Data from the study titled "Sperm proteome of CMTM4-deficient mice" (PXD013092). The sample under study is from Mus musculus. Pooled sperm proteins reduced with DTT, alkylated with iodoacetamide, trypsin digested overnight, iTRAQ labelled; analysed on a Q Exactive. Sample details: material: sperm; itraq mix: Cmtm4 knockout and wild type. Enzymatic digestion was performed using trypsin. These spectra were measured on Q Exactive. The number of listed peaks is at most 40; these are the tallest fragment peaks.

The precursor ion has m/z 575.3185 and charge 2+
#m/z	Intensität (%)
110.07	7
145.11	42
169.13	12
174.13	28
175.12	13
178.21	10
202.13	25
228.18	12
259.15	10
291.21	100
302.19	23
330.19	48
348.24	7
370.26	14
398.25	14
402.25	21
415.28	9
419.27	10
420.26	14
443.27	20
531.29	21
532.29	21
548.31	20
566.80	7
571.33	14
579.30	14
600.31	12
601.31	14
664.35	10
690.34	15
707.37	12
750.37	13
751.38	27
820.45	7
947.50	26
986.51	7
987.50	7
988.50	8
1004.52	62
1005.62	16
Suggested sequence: (+144.10)-GGAIQC(+57.02)QK(+144.10)
Confidence in the match: very high
Next best: none
Mods: an iTRAQ 4-plex tag on the N-terminus, carbamidomethylation on C6 and an iTRAQ 4-plex tag on K8; Explained intensity: 53%; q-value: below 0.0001; Residues whose order the peaks leave open: none
Ions assigned: 145.11 tag ion, 174.13 a1, 202.13 b1, 259.15 b2, 291.21 y1, 302.19 a3, 330.19 b3, 402.25 y2-NH3, 415.28 a4, 419.27 y2, 443.27 b4, 566.80 precursor-NH3++, 571.33 b5, 579.30 y3, 690.34 y4-NH3, 707.37 y4, 820.45 y5